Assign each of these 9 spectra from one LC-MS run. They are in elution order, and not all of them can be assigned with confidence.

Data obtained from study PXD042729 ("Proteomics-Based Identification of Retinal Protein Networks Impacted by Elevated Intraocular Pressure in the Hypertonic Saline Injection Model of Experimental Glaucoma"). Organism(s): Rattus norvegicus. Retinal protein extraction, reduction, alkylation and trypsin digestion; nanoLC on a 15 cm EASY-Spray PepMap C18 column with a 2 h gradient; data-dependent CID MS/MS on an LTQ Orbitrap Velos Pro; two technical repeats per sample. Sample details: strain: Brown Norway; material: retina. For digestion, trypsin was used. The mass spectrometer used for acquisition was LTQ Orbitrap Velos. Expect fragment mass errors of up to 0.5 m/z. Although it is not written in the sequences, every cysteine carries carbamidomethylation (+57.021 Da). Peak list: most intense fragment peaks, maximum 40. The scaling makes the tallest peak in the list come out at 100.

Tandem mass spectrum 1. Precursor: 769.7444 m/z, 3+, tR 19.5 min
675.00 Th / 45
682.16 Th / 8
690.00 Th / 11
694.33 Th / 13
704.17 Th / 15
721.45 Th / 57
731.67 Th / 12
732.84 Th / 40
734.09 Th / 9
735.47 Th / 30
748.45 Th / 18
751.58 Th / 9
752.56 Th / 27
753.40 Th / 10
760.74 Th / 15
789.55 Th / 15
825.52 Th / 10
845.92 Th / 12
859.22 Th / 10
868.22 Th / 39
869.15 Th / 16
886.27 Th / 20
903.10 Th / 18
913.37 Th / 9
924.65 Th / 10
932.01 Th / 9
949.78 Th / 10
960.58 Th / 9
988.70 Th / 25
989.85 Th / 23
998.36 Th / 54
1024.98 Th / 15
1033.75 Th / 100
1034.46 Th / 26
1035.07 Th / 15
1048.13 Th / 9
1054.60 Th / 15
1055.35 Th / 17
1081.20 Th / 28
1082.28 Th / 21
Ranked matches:
1) IKAFLSSPDHLNRPIN[Deamidated]GNGKQ | 0.50
2) IKAFLSSPDHLN[Deamidated]RPINGNGKQ | 0.25
3) IKAFLSSPDHLNRPINGN[Deamidated]GKQ | 0.20
The peaks do not settle the modification site.
Ion assignments (best match): y19++ at 1033.75, b20+++ at 721.45, y18++ at 998.36, y12++ at 675.00, y13++ at 732.84, y16++ at 868.22, b20++ at 1081.20, b18++ at 988.70, b16++ at 903.10, y17++ at 924.65

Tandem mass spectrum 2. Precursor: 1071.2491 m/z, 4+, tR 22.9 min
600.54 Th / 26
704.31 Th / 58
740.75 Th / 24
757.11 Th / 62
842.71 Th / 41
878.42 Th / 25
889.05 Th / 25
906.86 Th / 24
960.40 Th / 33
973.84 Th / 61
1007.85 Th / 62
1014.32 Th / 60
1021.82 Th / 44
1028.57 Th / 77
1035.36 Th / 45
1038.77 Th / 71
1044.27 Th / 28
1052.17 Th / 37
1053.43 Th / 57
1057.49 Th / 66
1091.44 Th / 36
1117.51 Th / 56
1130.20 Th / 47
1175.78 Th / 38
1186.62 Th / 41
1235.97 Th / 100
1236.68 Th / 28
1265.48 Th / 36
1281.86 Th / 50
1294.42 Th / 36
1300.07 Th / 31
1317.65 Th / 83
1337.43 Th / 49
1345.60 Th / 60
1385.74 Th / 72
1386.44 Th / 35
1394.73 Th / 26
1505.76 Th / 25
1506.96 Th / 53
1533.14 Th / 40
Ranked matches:
1) EQRGEEADKSAPEQEQPATVSQEEDQVSAIHSSEGLEQK isolated at M+1 | 0.45
2) EQRGEEADKSAPEQEQPATVSQEEDQVSAIHSSEGLEQ[Deamidated]K | 0.25
3) EQRGEEADKSAPEQEQPATVSQ[Deamidated]EEDQVSAIHSSEGLEQK | 0.05
4) EQRGEEADKSAPEQEQPATVSQEEDQ[Deamidated]VSAIHSSEGLEQK | 0.05
Ion assignments (best match): b28+++ at 1028.57, y14++ or b21+++ at 757.11, y9 at 1014.32, y22++ at 1186.62, b23+++ or b15++ at 842.71, b34+++ at 1236.68, b16++ at 906.86

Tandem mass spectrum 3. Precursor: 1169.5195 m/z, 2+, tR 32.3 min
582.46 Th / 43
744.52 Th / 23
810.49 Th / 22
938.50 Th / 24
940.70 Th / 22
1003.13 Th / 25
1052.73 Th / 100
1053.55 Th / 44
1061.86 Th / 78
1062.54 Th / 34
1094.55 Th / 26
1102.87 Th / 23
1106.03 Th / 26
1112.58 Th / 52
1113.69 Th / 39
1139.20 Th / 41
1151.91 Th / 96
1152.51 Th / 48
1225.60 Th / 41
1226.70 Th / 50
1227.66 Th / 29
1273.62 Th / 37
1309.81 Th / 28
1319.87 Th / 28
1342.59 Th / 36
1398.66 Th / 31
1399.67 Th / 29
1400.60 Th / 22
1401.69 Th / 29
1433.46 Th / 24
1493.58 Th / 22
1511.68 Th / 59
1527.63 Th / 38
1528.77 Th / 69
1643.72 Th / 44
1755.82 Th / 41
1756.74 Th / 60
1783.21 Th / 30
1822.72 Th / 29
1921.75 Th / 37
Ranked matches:
1) TDEHVIDQ[Deamidated]GDDGDNFYVIER | 0.70
2) TDEHVIDQGDDGDNFYVIER isolated at M+1 | 0.15
A deamidated peptide is hard to tell from a heavier isotope of the unmodified one.
Ion assignments (best match): y18++ at 1061.86, y13 at 1528.77, y15 at 1756.74, y9 at 1112.58, b11 at 1226.70, y14 at 1643.72, b5 at 582.46, y9 M+1 at 1113.69, b17 at 1921.75, y11 at 1342.59, b13 at 1398.66, b16 at 1822.72, b10-NH3 or y9-H2O at 1094.55, b7 at 810.49, y7 at 940.70

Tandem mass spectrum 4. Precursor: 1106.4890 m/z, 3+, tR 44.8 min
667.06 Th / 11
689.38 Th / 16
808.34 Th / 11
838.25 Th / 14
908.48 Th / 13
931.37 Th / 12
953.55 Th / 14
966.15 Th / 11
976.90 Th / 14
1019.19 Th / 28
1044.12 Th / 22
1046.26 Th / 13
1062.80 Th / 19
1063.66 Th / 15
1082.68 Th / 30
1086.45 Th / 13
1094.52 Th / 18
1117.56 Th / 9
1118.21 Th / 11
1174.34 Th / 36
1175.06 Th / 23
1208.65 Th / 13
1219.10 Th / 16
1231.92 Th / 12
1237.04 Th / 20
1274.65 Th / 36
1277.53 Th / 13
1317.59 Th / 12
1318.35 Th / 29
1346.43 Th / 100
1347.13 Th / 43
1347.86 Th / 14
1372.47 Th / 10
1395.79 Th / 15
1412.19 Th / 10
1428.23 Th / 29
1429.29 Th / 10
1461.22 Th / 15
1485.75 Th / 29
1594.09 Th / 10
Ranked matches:
1) MGCNYGSSLLAQCEAAEN[Deamidated]GCHQVLWLYGK | 0.75
2) MGCNYGSSLLAQCEAAENGCHQ[Deamidated]VLWLYGK | 0.10
The peaks do not settle the modification site.
Ion assignments (best match): y24++ at 1346.43, y20++ at 1174.34, y22++ at 1274.65, y18++ at 1082.68, y23++ at 1318.35, y25++ at 1428.23, y27+++ at 1044.12, y14++ at 838.25, y19++ at 1118.21, y28++ at 1594.09

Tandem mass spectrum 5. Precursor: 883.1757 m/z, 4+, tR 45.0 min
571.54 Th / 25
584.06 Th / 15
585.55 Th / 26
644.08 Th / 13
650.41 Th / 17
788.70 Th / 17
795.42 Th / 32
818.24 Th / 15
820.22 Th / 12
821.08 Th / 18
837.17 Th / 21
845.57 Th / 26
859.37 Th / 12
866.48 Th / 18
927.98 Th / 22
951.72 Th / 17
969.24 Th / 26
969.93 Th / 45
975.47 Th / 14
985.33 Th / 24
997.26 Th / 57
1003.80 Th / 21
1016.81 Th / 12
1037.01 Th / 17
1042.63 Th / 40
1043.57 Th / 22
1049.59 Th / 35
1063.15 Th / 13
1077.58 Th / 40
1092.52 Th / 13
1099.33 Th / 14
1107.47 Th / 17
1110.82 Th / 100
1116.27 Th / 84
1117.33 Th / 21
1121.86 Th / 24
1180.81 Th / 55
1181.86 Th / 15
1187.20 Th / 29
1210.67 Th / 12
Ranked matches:
1) SIVNN[Deamidated]GHSFNVEFDDSQDFAVLKEGPLSGSYR | 0.50
2) SIVNNGHSFNVEFDDSQDFAVLKEGPLSGSYR isolated at M+1 | 0.10
3) SIVN[Deamidated]NGHSFNVEFDDSQDFAVLKEGPLSGSYR | 0.10
4) SIVNNGHSFNVEFDDSQ[Deamidated]DFAVLKEGPLSGSYR | 0.05
Ion assignments (best match): y30+++ at 1110.82, y20++ at 1116.27, y21++ at 1180.81, y19++ at 1042.63, b19++ at 1077.58, y18++ at 985.33, b18++ at 1003.80, b12++ at 650.41

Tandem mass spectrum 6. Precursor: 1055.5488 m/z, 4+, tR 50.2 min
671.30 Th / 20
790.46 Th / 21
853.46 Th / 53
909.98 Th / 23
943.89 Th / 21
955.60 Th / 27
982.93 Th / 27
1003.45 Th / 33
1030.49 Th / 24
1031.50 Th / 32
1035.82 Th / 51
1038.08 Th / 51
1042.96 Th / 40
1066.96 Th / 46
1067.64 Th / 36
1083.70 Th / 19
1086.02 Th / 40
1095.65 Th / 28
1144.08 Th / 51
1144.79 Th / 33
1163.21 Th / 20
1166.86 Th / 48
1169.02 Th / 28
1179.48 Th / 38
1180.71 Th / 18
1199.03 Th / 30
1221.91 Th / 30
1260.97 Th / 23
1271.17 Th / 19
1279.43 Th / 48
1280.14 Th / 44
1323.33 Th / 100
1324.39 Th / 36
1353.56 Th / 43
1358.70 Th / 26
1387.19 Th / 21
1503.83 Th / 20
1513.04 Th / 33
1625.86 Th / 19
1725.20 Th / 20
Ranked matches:
1) MTEQHYPDPIQSFSPQSIPAPLKDSINILAEGRPALEK isolated at M+1 | 0.75
2) MTEQHYPDPIQSFSPQSIPAPLKDSIN[Deamidated]ILAEGRPALEK | 0.10
A deamidated peptide is hard to tell from a heavier isotope of the unmodified one.
Ion assignments (best match): y24+++ at 853.46, y24++ at 1279.43, y22++ at 1166.86, y20++ at 1066.96, y18++ at 982.93, y26-H2O++ at 1387.19, b6 at 790.46, b16++ at 943.89, y28++ at 1503.83, b31++ at 1725.20, b11++ at 671.30, y15 at 1625.86

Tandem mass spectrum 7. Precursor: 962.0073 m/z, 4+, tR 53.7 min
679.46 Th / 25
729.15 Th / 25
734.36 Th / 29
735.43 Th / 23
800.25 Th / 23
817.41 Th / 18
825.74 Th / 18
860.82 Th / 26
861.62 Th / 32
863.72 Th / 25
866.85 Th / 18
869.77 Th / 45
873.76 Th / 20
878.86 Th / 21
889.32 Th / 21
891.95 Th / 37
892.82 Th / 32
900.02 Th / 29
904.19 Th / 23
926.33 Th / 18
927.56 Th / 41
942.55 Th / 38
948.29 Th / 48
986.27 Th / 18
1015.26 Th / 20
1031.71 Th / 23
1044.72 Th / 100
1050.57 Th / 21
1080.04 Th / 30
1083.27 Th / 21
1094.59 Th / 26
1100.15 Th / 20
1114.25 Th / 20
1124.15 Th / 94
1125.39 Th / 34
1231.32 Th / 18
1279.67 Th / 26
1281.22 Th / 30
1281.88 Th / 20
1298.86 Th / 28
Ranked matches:
1) TLHSQGFSQPSLTTLSAFSAGGVLVGALCNSKPELLR isolated at M+1 | 0.70
Ion assignments: y20++ at 1044.72, y18++ at 927.56, y25++ at 1281.22, y13++ at 729.15, y12++ at 679.46, y16++ at 863.72, b20++ at 1031.71, b15++ at 800.25, b17++ at 878.86, b9 at 986.27

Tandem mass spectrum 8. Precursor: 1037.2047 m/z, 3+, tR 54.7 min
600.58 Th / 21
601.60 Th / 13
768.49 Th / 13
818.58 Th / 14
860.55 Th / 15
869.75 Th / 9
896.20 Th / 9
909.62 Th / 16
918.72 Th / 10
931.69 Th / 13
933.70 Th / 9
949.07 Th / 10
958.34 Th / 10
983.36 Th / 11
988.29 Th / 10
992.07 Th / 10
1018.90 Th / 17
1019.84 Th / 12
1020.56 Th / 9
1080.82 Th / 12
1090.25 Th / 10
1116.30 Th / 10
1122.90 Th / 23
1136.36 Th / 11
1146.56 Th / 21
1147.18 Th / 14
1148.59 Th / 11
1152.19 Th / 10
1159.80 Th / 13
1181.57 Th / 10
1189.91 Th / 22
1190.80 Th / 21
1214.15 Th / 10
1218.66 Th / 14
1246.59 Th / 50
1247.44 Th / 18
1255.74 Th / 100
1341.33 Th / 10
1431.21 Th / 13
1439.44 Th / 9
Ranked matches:
1) DSQGHGRDLSAAGIGLLAAATQSLSMPASLGR isolated at M+1 | 0.30
2) DSQGHGRDLSAAGIGLLAAATQ[Deamidated]SLSMPASLGR | 0.05
Ion assignments (best match): b26-H2O++ at 1246.59, b25++ at 1189.91, y6 at 600.58, y11 or b24++ at 1146.56, y10 at 1018.90, b18++ at 860.55, y8 at 818.58, b16++ at 768.49, y9 at 931.69, b23-H2O++ at 1080.82, y10 M+1 at 1019.84, b27+++ at 869.75, b30++ at 1439.44, b19++ at 896.20

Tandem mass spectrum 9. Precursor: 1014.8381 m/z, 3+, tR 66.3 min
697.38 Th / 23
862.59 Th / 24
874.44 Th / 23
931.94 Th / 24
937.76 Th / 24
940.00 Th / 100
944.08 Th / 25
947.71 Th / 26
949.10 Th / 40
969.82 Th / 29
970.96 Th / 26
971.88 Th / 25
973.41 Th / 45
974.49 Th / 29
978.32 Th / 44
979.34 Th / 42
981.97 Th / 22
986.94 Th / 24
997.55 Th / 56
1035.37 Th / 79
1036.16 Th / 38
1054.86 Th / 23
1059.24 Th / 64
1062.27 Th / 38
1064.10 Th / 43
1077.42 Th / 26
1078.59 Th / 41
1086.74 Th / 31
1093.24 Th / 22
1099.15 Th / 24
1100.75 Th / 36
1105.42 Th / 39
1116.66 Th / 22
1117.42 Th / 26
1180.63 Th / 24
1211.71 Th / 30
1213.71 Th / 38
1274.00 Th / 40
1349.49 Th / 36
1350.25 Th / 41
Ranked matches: no reliable match